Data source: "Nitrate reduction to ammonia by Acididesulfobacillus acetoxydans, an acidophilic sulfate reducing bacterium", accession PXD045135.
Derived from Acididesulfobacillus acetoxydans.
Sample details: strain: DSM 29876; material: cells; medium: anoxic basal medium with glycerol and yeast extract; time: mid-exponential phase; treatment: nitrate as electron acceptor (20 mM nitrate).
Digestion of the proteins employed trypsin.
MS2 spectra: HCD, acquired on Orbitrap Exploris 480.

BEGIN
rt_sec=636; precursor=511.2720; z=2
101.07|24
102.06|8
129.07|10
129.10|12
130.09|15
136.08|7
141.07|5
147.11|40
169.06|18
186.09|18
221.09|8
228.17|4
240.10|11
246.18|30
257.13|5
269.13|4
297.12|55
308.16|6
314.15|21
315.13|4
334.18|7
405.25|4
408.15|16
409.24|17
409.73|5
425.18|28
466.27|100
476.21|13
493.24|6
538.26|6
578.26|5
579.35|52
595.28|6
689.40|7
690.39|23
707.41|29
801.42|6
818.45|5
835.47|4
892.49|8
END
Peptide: EGQQIGYVK
ID confidence: 0.99
Modifications: none
Calculated mass: 1020.5240 Da
Precursor error: +5.3 ppm
Share of listed intensity explained: 83%
Bond coverage: 7 of 8
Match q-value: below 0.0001
Protein's organism: Acididesulfobacillus acetoxydans
Residues the ladder does not order: G6-Y7
Interpreted peaks: 147.11 is y(1), 246.18 is y(2), 466.27 is y(4), 579.35 is y(5), 707.41 is y(6), 835.47 is y(7), 892.49 is y(8), 315.13 is b(3), 129.10 is y(1)-H2O, 130.09 is y(1)-NH3, 228.17 is y(2)-H2O, 690.39 is y(6)-NH3, 818.45 is y(7)-NH3, 409.73 is y(7)-NH3^2, 169.06 is b(2)-H2O, 297.12 is b(3)-H2O, 425.18 is b(4)-H2O, 538.26 is b(5)-H2O, 595.28 is b(6)-H2O, 102.06 is a(1), 186.09 is int(GQ), 221.09 is int(GY), 257.13 is int(QQ), 314.15 is int(GQQ), 334.18 is int(IGY), 101.07 is immonium Q, 136.08 is immonium Y